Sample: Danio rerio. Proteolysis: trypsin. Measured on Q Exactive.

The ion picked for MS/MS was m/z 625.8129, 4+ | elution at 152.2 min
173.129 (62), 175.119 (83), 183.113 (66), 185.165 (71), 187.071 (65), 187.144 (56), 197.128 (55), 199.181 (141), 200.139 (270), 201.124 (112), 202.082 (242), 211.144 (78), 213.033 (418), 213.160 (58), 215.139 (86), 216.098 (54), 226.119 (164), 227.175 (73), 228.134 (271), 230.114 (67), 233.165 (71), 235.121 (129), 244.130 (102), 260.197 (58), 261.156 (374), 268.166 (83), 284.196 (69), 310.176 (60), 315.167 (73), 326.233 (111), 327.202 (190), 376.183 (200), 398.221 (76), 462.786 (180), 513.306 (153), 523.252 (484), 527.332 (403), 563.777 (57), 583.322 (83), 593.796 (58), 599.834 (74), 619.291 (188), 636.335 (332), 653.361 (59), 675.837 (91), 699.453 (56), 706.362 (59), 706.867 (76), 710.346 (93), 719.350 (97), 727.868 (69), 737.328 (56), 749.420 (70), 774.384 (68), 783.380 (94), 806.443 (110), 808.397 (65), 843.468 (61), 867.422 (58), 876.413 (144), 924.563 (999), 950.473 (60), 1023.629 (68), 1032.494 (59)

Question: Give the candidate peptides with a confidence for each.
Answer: SNIDKLEGDHQLSQEGLIFDNK, probability 0.99

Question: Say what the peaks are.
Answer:
202.082  b2
244.130  y2-NH3
261.156  y2
284.196  int GLI
315.167  b3
376.183  y3
523.252  y4
619.291  b11^2+
636.335  y5
653.361  b6-H2O
675.837  b12^2+
710.346  b13-H2O^2+
719.350  b13^2+
749.420  y6
774.384  b14-H2O^2+
783.380  b14^2+
806.443  y7
876.413  b16^2+

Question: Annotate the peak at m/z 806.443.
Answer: mz=806.443; ion=y7; description=the last 7 residues (GLIFDNK), charge 1+

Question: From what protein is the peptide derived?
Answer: Actinin alpha 3a (actn3a, Q7SYD3), residues 692 to 713.

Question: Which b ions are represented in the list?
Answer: b2, b3, b11, b12, b13, b14 and b16.